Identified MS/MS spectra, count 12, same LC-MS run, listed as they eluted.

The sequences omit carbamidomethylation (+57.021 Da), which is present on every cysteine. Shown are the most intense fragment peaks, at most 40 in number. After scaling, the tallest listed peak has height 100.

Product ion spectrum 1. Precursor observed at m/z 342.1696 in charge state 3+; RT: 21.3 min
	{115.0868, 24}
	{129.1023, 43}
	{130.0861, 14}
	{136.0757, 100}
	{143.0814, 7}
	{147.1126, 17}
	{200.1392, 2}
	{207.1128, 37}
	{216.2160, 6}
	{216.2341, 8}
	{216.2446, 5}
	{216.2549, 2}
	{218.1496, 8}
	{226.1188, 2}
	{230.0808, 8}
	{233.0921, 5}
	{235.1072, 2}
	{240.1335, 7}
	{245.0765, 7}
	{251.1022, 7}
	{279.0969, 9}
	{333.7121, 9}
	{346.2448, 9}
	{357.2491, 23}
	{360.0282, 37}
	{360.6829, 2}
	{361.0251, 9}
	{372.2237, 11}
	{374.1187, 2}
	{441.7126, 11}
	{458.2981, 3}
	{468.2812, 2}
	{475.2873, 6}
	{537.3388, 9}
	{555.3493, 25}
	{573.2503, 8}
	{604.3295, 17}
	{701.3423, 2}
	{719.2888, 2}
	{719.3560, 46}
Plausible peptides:
  AAYDEEKAK (almost certain)
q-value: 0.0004
Residues the ladder does not order: none
Fragment ions: a2 at 115.09, y1-H2O at 129.10, y1-NH3 at 130.09, imm Y at 136.08, b2 at 143.08, y1 at 147.11, y2-H2O at 200.14, internal-AY-CO at 207.11, y2 at 218.15, internal-AY at 235.11, internal-DE at 245.08, internal-YD-CO at 251.10, internal-YD at 279.10, y3 at 346.24, internal-DEE at 374.12, y7++ at 441.71, y4 at 475.29, y5 at 604.33, y6-H2O at 701.34, y6 at 719.36

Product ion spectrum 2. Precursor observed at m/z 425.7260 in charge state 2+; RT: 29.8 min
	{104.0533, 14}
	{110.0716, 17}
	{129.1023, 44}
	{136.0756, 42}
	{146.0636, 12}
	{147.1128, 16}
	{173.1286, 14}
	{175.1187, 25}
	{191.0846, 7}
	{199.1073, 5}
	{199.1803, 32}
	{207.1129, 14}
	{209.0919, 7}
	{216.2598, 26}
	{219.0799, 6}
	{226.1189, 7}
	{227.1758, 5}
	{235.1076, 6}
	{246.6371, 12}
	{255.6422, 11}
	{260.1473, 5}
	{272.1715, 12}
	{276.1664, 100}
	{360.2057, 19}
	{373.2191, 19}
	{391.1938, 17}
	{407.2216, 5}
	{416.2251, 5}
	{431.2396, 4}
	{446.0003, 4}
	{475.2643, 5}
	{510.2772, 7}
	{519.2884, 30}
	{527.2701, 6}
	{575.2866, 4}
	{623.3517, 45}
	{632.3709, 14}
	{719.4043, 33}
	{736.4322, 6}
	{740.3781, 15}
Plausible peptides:
  MSIKDTR (almost certain)
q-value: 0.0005
Residues the ladder does not order: none
Fragment ions: imm M at 104.05, y1 at 175.12, a2 at 191.08, b2 at 219.08, y4++ at 260.15, y2 at 276.17, y6++ at 360.21, y3 at 391.19, y4 at 519.29, b5 at 575.29, y5 at 632.37, y6 at 719.40

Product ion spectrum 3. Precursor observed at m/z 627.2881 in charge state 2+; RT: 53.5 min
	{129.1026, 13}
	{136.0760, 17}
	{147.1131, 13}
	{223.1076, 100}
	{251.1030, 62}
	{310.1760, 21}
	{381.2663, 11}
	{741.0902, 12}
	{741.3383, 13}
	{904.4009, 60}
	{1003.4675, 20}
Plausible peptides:
  SYVYENYSTK (highly likely)
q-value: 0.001
Residues the ladder does not order: S1-Y2, E5-T9
Fragment ions: y1-H2O at 129.10, imm Y at 136.08, y1 at 147.11, a2 at 223.11, b2 at 251.10, y6 at 741.34, y7 at 904.40, y8 at 1003.47

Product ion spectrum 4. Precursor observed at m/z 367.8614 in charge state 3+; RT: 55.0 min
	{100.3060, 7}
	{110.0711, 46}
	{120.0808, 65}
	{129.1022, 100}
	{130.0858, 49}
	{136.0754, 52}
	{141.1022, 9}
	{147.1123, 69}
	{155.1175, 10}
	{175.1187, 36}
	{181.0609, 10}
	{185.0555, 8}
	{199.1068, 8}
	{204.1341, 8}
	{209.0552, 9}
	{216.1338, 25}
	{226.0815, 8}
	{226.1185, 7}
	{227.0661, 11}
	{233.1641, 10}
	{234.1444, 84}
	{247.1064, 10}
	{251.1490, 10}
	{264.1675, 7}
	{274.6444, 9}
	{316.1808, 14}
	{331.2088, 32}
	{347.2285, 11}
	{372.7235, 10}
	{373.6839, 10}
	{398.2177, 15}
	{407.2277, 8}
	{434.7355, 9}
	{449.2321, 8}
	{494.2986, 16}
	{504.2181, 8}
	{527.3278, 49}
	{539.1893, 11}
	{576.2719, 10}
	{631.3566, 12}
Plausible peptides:
  NENLHFISK (almost certain)
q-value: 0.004
Residues the ladder does not order: N1-N3
Fragment ions: imm H at 110.07, imm F at 120.08, y1-H2O at 129.10, y1-NH3 at 130.09, y1 at 147.11, y2-H2O at 216.13, b2-H2O at 226.08, b2-NH3 at 227.07, y2 at 234.14, internal-LH at 251.15, y5++ at 316.18, y3 at 347.23, y6++ at 372.72, internal-LHF at 398.22, y4 at 494.30, y5 at 631.36

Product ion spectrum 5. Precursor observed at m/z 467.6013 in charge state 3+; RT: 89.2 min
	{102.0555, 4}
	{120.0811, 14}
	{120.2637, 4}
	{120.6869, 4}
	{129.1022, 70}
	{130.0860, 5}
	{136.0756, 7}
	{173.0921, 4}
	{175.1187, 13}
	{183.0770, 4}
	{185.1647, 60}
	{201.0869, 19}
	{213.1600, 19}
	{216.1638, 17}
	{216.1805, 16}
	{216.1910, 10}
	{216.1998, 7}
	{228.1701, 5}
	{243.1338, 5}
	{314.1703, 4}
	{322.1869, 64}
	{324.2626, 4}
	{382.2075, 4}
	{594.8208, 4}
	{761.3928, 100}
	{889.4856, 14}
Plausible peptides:
  VIEAVKPLNDFR (highly likely)
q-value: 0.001
Residues the ladder does not order: V1-I2, E3-V5, P7-D10
Fragment ions: imm E at 102.06, imm F at 120.08, internal-EA-CO at 173.09, y1 at 175.12, internal-EA-H2O at 183.08, a2 at 185.16, internal-EA at 201.09, b2 at 213.16, internal-VK at 228.17, internal-IE at 243.13, internal-IEA at 314.17, y2 at 322.19, y10++ at 594.82, y6 at 761.39, y7 at 889.49

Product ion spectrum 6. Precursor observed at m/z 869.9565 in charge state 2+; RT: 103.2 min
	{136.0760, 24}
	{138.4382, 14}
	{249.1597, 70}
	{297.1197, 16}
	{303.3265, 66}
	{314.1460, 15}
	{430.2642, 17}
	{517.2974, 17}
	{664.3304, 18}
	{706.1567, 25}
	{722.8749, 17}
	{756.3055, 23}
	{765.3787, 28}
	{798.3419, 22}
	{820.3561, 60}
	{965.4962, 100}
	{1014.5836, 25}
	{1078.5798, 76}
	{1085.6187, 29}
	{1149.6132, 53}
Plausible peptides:
  YIQNAALSLTM[Oxidation]SPSVK (highly likely)
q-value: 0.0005
Residues the ladder does not order: Y1-A5, S8-L9, P13-K16
Fragment ions: imm Y at 136.08, a2 at 249.16, internal-QNA at 314.15, y4 at 430.26, y5 at 517.30, y6 at 664.33, y14-H2O++ at 722.87, y7 at 765.38, y9 at 965.50, y10-CH4SO at 1014.58, y10 at 1078.58, y11-CH4SO at 1085.62, y11 at 1149.61

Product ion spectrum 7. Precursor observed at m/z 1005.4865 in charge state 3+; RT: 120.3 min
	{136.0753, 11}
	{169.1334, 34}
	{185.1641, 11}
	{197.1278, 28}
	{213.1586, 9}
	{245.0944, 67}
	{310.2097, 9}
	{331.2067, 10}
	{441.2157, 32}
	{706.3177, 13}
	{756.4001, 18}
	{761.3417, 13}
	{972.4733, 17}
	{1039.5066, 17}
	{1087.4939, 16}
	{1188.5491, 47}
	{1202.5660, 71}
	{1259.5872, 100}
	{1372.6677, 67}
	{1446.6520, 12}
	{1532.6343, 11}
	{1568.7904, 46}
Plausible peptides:
  VVDNPEKNEYPM[Oxidation]PIIATDTDYVYVGR (highly likely)
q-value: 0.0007
Residues the ladder does not order: V1-Y10, P11-I14, A16-T17, T19-D20, Y21-Y23, V24-R26
Fragment ions: imm Y at 136.08, internal-PM[Oxidation] at 245.09, y3 at 331.21, y6 at 756.40, internal-PEKNEY at 761.34, y8 at 972.47, y9 at 1087.49, b10 at 1188.55, y11 at 1259.59, y12 at 1372.67

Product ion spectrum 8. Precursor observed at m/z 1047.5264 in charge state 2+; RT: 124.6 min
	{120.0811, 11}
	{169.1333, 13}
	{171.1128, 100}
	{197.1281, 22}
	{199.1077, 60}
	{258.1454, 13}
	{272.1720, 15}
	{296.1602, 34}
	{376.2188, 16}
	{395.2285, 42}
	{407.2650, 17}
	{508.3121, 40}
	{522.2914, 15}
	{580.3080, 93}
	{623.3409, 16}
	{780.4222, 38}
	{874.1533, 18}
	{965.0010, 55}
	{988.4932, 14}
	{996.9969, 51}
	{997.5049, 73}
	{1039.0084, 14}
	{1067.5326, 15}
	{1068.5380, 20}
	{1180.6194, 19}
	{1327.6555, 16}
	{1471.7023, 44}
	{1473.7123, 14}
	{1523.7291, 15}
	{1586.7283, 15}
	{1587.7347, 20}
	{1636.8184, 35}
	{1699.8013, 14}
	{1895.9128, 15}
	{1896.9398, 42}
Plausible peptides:
  TPPVLDGSM[Oxidation]ITDATVGFTQK (almost certain)
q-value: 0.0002
Residues the ladder does not order: G7-S8, T11-A13, T14-V15, G16-F17, T18-K20
Fragment ions: imm F at 120.08, internal-PV-CO at 169.13, a2 at 171.11, internal-PV at 197.13, b2 at 199.11, y2-NH3 at 258.15, b3 at 296.16, y3 at 376.22, b4 at 395.23, internal-PPVL at 407.27, b5 at 508.31, internal-PPVLD at 522.29, y5 at 580.31, b6 at 623.34, y7 at 780.42, y19-CH4SO++ at 965.00, y19-NH3++ at 988.49, y19++ at 997.00, y19++ 13C at 997.50, precursor-NH3++ at 1039.01, y10 at 1067.53, y11 at 1180.62, y12 at 1327.66, y14 at 1471.70, y15 at 1586.73, y15 13C at 1587.73, y16 at 1699.80

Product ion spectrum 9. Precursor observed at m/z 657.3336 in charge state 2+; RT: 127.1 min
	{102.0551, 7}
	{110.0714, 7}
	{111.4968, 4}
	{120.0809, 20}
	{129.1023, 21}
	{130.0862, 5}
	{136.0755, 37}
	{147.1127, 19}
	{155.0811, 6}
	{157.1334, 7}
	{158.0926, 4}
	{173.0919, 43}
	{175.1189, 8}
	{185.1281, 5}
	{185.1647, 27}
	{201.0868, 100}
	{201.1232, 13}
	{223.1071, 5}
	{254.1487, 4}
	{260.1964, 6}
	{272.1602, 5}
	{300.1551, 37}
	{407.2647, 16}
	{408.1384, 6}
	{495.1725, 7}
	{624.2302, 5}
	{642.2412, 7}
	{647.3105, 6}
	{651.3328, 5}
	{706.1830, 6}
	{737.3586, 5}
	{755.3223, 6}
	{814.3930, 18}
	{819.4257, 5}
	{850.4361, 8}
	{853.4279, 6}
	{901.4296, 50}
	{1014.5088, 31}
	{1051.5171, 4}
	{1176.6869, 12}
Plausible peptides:
  AEVISYEDFIK (almost certain)
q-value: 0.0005
Residues the ladder does not order: A1-E2, E7-D8
Fragment ions: imm E at 102.06, imm F at 120.08, y1-H2O at 129.10, y1-NH3 at 130.09, imm Y at 136.08, y1 at 147.11, a2 at 173.09, b2 at 201.09, internal-IS at 201.12, y2 at 260.20, a3 at 272.16, b3 at 300.16, y3 at 407.26, internal-YED at 408.14, internal-SYED at 495.17, y5 at 651.33, y6 at 814.39, y7 at 901.43, y8 at 1014.51

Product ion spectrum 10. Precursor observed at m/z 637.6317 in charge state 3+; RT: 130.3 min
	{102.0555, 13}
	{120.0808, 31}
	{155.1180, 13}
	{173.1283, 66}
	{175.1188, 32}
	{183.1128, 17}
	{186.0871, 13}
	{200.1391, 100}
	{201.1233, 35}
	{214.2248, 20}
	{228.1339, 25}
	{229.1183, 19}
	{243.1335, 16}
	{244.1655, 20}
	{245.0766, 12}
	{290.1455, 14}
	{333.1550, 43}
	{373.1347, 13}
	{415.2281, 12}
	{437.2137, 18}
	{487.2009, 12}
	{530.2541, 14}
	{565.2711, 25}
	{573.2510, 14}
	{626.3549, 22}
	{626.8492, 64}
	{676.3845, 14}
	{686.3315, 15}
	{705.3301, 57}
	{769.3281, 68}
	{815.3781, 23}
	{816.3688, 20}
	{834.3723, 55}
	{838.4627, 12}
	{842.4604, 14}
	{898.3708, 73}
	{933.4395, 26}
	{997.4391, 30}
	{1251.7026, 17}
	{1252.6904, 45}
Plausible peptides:
  SLQDELEVVEGM[Oxidation]QFDR (almost certain)
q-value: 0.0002
Residues the ladder does not order: S1-L2, Q3-E5, G11-M12
Fragment ions: imm E at 102.06, imm F at 120.08, a2 at 173.13, y1 at 175.12, b2-H2O at 183.11, b2 at 201.12, y2 at 290.15, internal-QDE at 373.13, y3 at 437.21, internal-DELE at 487.20, y4 at 565.27, b5 at 573.25, b6 at 686.33, y6-CH4SO at 705.33, y6 at 769.33, b7 at 815.38, y7-CH4SO at 834.37, y7 at 898.37, y8-CH4SO at 933.44, y8 at 997.44

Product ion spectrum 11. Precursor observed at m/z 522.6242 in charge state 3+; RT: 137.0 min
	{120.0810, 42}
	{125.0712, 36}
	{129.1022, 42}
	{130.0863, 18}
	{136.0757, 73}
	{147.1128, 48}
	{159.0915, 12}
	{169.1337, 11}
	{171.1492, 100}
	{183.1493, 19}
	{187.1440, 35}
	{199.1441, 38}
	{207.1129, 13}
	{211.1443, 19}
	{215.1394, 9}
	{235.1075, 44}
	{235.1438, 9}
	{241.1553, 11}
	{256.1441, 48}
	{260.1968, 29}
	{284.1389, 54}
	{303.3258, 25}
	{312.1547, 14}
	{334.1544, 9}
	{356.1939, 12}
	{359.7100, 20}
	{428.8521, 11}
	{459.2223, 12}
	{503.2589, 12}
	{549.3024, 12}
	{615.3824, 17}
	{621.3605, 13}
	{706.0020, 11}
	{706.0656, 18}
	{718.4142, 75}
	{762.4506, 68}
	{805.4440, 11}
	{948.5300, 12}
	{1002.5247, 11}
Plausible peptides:
  VVYALGGTSPVDFLK (highly likely)
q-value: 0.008
Residues the ladder does not order: Y3-T8, V11-F13
Fragment ions: imm F at 120.08, y1-H2O at 129.10, y1-NH3 at 130.09, imm Y at 136.08, y1 at 147.11, a2 at 171.15, b2 at 199.14, internal-YA-CO at 207.11, internal-YA at 235.11, y2 at 260.20, internal-PVD at 312.15, y6++ at 359.71, internal-PVDF at 459.22, y5 at 621.36, y6 at 718.41, y7 at 805.44, y10-H2O at 1002.52

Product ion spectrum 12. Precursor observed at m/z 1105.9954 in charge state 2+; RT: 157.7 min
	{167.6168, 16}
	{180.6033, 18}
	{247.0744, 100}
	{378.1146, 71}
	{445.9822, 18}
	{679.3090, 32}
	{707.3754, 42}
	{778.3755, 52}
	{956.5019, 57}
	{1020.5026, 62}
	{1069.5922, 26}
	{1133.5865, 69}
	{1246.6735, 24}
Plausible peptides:
  MDMVDDEELLELVEM[Oxidation]EVR (highly likely)
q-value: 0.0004
Residues the ladder does not order: M1-D2, V4-E8, E11-L12, E14-R18
Fragment ions: b2 at 247.07, b3 at 378.11, y5 at 679.31, y6 at 778.38, y8-CH4SO at 956.50, y8 at 1020.50, y9-CH4SO at 1069.59, y9 at 1133.59, y10 at 1246.67

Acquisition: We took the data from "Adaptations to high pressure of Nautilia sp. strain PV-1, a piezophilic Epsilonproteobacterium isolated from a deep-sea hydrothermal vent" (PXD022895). Organism of origin: Nautilia sp. PV-1. Sample details: strain: PV-1; material: cells; genome: NZ_CP026530. The digestion used trypsin. These spectra were measured on Q Exactive HF.